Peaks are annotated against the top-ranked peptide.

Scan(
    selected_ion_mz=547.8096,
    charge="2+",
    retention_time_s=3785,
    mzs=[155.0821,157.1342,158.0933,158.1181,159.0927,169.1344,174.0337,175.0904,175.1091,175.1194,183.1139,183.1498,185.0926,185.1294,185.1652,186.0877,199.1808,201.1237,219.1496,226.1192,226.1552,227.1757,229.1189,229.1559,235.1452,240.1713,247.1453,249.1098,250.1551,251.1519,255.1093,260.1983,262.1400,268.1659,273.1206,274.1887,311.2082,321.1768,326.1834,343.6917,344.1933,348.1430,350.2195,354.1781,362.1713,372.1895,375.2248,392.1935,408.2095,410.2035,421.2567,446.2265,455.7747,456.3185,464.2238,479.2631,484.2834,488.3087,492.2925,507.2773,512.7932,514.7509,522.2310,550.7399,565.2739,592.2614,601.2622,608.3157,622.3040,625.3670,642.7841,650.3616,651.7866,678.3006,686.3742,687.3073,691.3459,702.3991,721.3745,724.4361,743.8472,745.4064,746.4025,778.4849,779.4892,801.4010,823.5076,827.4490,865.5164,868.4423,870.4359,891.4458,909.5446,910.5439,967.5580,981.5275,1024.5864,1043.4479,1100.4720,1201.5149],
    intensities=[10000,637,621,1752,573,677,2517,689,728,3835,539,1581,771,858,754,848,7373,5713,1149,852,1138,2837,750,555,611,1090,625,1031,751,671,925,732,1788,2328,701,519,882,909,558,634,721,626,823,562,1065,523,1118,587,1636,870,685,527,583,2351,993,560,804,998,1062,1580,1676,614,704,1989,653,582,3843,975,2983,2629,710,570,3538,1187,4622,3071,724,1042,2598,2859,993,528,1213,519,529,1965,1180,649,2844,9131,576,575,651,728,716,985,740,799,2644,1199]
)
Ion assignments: a2 = 199.1808; b2 = 227.1757; y3 = 321.1768; int FVD = 362.1713; y4 = 408.2095; y5 = 507.2773; y6 = 622.3040; y7 = 721.3745; y8 = 868.4423; y9 = 981.5275
Peptide call: IIFVDVSSSK [high, 99%]
Mods: none; Chemical formula: C50H83N11O16; Theoretical neutral mass: 1093.6019 Da; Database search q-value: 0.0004; Protein match: CBS domain-containing protein (CHLRE_02g095077v5, A0A2K3E1J3); Species: Chlamydomonas reinhardtii; Measured neutral mass: 1093.605 Da; Residues whose order the peaks leave open: S8-K10

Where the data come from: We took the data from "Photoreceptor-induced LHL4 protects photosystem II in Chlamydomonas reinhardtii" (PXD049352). The biological source of the sample is Chlamydomonas reinhardtii. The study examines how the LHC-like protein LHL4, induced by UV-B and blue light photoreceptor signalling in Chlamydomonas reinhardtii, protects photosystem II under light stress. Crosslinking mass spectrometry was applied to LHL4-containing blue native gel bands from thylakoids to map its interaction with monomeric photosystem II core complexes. The sample was digested using trypsin. These spectra were measured on Orbitrap Exploris 480.